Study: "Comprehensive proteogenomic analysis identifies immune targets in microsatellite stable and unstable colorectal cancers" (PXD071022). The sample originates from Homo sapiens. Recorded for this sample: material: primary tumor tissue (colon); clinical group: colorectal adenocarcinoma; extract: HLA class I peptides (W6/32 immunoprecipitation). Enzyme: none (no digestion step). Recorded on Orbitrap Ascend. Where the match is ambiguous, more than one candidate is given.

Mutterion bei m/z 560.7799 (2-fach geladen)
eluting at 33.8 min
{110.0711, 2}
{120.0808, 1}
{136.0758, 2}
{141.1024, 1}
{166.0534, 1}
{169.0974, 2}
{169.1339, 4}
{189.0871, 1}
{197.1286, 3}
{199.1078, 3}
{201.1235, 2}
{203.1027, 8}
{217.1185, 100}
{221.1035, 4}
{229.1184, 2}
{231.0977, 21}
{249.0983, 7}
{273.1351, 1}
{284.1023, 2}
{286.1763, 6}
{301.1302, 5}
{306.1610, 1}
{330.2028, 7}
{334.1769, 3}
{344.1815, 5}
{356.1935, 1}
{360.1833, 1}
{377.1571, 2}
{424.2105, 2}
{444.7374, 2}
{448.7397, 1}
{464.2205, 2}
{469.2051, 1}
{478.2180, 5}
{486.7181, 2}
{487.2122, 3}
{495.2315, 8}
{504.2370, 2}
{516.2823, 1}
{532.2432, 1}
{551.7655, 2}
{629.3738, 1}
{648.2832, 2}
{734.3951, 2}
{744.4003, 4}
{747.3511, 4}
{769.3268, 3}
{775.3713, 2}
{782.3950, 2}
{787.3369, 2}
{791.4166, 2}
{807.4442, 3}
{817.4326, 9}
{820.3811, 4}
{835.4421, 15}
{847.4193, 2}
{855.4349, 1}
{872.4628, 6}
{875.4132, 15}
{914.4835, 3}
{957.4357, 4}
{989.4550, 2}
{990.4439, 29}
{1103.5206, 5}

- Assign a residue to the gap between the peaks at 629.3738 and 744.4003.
  The distance between the peaks is 115.0265, which fits the residue mass of aspartate (D), 115.0269.

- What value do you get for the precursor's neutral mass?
  1119.545 Da [(m/z − 1.00728) × 2].

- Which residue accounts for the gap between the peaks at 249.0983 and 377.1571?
  Here the gap is 128.0588, a match for glutamine (Q) with its residue mass of 128.0586.

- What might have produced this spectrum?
  (-17.03)-QHQDRVQNL
Conf.: near certain, 99%

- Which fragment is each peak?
  629.37 y5
744.40 y6
872.46 y7
249.10 b2
377.16 b3
648.28 b5
747.35 b6
875.41 b7
989.46 b8
495.23 b8²⁺
229.12 y2-NH3
356.19 y3-H2O
855.43 y7-NH3
486.72 b8-NH3²⁺
221.10 a2
847.42 a7
110.07 imm. H

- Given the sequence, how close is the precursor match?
  Against the calculated m/z of 560.7783, the error is +2.8 ppm.

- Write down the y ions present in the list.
  y5, y6 and y7.

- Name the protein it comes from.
  Microtubule-actin cross-linking factor 1, isoforms 1/2/3/4/5 (MACF1, Q9UPN3), residues 4296 to 4304.